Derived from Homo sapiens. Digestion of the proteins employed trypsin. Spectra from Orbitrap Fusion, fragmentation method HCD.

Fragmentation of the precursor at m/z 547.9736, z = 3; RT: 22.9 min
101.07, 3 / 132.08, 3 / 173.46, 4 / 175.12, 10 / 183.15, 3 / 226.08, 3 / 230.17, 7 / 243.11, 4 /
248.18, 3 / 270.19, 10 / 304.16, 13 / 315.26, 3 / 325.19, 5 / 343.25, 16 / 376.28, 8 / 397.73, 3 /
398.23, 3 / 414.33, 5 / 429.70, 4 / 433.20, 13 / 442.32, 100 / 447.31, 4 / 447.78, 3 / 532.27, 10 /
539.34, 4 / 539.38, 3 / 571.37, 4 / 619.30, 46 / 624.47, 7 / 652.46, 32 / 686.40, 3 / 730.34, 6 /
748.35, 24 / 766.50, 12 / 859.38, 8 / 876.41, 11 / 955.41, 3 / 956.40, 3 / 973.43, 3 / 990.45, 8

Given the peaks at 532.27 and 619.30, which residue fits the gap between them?
The two peaks differ by 87.03; this matches serine (S), residue mass 87.03.

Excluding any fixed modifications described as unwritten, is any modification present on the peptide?
Yes, the peptide is modified: a TMT 6/10/11-plex tag on the N-terminus.

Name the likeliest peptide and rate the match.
{"[+229.1629]-LVPLNQESVEER": "almost certain"}

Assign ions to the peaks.
101.07,Q immonium
175.12,y1
230.17,whole tag
243.11,NQ internal
304.16,y2
315.26,a1
325.19,PLN internal
343.25,b1
414.33,a2
429.70,y7-H2O++
433.20,y3
442.32,b2
532.27,y4
539.38,b3
619.30,y5
624.47,a4
652.46,b4
730.34,y6-H2O
748.35,y6
766.50,b5
859.38,y7-NH3
876.41,y7
973.43,y8-NH3
990.45,y8